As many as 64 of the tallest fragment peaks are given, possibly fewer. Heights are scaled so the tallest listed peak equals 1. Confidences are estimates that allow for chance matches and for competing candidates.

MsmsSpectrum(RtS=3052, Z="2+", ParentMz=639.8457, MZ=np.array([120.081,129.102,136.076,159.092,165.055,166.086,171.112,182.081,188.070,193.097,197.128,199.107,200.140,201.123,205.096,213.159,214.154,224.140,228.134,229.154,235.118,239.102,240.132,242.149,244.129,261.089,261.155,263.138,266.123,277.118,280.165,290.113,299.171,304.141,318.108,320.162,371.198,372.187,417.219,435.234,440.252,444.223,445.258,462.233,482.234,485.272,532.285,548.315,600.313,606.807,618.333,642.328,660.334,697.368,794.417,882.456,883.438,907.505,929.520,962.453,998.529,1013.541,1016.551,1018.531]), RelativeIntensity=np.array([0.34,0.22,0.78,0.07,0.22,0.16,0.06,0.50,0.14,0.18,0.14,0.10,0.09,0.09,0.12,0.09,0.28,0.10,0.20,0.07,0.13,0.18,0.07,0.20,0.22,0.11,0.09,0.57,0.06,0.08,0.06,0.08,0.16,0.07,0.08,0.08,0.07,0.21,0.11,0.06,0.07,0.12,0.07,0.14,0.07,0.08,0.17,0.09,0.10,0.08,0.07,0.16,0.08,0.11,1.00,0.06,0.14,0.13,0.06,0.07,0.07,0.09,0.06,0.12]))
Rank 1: SGVQLPPHLSPF, 99%
Elemental formula: C60H91N15O16
Theoretical neutral mass: 1277.6768 Da
Share of listed intensity explained: 35%
Protein: Pescadillo homolog (PES1, O00541)
Protein positions: 415-426
Taxon: Homo sapiens
Measured neutral mass: 1277.677 Da
Residues whose order the peaks leave open: S1-V3, H8-L9
What each peak is: y1 (166.086), y2 (263.138), y5 (600.313), y6 (697.368), y7 (794.417), y8 (907.505), b3 (244.129), b4 (372.187), b5 (485.272), b9 (929.520), b10 (1016.551), y9-NH3 (1018.531), internal PHLS (435.234), internal LPPH (445.258), internal PPHLS (532.285), immonium F (120.081)

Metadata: Source organism: Homo sapiens. Sample conditions: strain: HEK 293T; extract: chymotrypsin digest. Proteolysis: chymotrypsin. Acquired on Q Exactive with HCD.